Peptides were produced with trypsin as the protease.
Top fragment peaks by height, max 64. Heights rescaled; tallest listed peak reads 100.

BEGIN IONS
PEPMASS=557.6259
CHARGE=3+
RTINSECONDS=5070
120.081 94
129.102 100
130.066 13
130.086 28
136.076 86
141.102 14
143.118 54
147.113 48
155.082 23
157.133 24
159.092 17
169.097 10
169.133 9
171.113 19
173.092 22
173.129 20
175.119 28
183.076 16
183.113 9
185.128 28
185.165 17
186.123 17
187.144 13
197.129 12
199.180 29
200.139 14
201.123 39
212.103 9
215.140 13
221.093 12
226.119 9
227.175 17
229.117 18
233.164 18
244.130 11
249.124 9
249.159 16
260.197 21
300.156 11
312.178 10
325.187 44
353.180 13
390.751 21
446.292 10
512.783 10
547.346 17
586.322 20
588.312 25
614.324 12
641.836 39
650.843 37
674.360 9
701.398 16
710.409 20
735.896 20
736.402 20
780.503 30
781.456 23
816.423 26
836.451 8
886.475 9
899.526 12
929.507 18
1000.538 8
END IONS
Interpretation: EAGIEFDKAYTSVLK (confident, 99%)
PTMs: none; Formula: C76H119N17O25; Theoretical neutral mass: 1669.8563 Da; Precursor error: -0.3 ppm; Intensity explained: 44%; Backbone bonds with an ion: 8 of 14; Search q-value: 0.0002; Neutral mass: 1669.856 Da
Peaks accounted for: 129.10 y_1-H2O; 120.08 F immonium; 136.08 Y immonium; 147.11 y_1; 641.84 y_11-H2O++; 650.84 y_11++; 130.09 y_1-NH3; 173.09 a_2; 260.20 y_2; 736.40 y_13++ iso1; 735.90 y_13++; 586.32 y_10++; 710.41 y_6; 547.35 y_5; 183.08 b_2-H2O; 353.18 b_4-H2O; 215.14 y_4-NH3++; 300.16 internal GIE; 512.78 y_9++